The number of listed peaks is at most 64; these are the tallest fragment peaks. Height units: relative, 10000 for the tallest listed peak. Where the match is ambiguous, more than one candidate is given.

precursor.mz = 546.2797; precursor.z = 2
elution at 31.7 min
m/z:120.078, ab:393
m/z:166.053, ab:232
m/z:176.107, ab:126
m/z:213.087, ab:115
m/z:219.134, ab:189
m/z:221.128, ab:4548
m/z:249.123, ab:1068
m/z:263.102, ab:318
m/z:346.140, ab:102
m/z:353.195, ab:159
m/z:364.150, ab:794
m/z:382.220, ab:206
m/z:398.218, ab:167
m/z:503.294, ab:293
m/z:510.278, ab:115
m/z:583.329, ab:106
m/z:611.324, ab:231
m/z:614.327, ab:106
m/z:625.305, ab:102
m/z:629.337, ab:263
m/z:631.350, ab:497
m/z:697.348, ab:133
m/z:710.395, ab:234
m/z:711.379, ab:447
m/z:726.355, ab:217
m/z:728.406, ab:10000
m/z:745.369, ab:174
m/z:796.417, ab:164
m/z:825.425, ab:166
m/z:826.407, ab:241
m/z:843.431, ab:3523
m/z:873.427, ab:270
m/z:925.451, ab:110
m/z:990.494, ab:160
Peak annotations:
- 219.134: y2 +TV
- 503.294: y4 +RQ
- 631.350: y5 +Q
- 728.406: y6 +P
- 843.431: y7 +D
- 990.494: y8 +F
- 249.123: b2 +TF
- 364.150: b3 +D
- 745.369: b6 +PQR
- 873.427: b7 +Q
- 614.327: y5-NH3
- 710.395: y6-H2O
- 711.379: y6-NH3
- 825.425: y7-H2O
- 826.407: y7-NH3
- 346.140: b3-H2O
- 221.128: a2
- 213.087: int. DP
- 263.102: int. FD
- 382.220: int. PQR
- 510.278: int. PQRQ
- 611.324: int. PQRQT
Peptide matches:
  TFDPQRQTV | 99%
Formula: C47H74N14O16
Error: +3.8 ppm
Matched intensity: 92%
Species: Homo sapiens

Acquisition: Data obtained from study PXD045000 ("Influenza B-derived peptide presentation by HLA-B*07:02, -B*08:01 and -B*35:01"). The origin of the sample is Homo sapiens. Recorded for this sample: strain: C1R.B*35:01; material: B-lymphoblastoid cells; genotype: transfected with HLA-B*35:01; treatment: uninfected; extract: HLA class I peptides immunopurified with W6/32 antibody; fraction: pool 1. No protease was added before measurement. The spectra were recorded on Q Exactive.